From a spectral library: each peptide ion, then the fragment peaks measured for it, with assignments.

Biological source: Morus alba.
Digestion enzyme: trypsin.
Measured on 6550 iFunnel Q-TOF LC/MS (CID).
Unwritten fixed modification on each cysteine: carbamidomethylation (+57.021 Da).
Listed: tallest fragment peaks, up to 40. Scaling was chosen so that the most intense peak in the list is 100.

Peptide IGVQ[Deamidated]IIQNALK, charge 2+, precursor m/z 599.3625
{72.081, 52} (immonium V) | {84.078, 12} | {86.096, 100} (immonium L/I) | {87.098, 16} (immonium L/I isotope) | {129.100, 19}
{130.086, 19} (y1-NH3) | {136.074, 16} | {158.127, 17} | {171.114, 14} (b2) | {192.076, 11}
{225.155, 16} | {226.080, 16} | {228.099, 11} | {264.654, 20} | {331.235, 20} (y3)
{350.140, 11} | {399.220, 29} (b4) | {412.258, 11} | {414.169, 11} | {435.270, 11}
{451.277, 11} | {455.723, 11} | {476.023, 13} | {501.284, 11} | {514.313, 20} (y9²⁺)
{516.084, 11} | {538.405, 22} | {550.149, 12} | {584.912, 13} | {589.249, 11}
{631.344, 12} | {686.418, 23} (y6) | {690.833, 10} | {699.005, 10} | {753.438, 11} (b7)
{794.467, 11} | {799.501, 14} (y7) | {928.540, 20} (y8) | {1084.629, 14} (y10) | {1547.759, 13}
Conf.: 0.85
Runners-up: IGVQ[Deamidated]IIQNAIK, probability 0.15